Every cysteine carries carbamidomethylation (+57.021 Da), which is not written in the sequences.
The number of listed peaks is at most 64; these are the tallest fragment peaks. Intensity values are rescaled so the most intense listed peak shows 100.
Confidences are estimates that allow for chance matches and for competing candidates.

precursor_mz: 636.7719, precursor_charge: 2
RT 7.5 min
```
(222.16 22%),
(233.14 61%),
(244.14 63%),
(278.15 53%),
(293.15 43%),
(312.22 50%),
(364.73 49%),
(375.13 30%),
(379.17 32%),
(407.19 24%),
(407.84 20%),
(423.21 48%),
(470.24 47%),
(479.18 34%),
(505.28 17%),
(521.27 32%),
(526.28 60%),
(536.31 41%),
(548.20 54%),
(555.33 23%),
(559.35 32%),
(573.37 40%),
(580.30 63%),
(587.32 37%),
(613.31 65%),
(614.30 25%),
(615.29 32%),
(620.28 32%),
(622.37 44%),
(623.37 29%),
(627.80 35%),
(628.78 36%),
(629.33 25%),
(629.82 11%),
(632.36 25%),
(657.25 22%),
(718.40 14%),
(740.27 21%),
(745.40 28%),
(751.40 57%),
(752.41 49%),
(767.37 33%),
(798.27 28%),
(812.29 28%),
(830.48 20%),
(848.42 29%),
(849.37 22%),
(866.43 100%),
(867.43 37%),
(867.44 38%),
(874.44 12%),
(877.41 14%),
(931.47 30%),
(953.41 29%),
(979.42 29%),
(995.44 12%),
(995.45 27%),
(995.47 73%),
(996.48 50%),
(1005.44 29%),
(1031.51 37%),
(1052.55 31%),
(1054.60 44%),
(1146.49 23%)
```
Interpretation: NYEDEM(+15.99)QVTK [90%]
Share of listed intensity explained: 25%; Bond coverage: 5 of 9; Organism: Saccharomyces cerevisiae; Observed mass: 1271.529 Da
Peak identities: 278.15: b2, 379.17: a3, 407.19: b3, 505.28: b4-NH3, 622.37: y5, 627.80: precursor-H2O^2, 751.40: y6, 798.27: b6, 848.42: y7-H2O, 866.43: y7, 867.43: y7 isotope, 995.47: y8, 996.48: y8 isotope

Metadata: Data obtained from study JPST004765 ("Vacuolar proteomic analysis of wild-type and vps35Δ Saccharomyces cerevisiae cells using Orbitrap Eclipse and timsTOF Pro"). Taxon: Saccharomyces cerevisiae. The proteins were cleaved with trypsin. The fragment scans are low resolution (about ±0.5 m/z).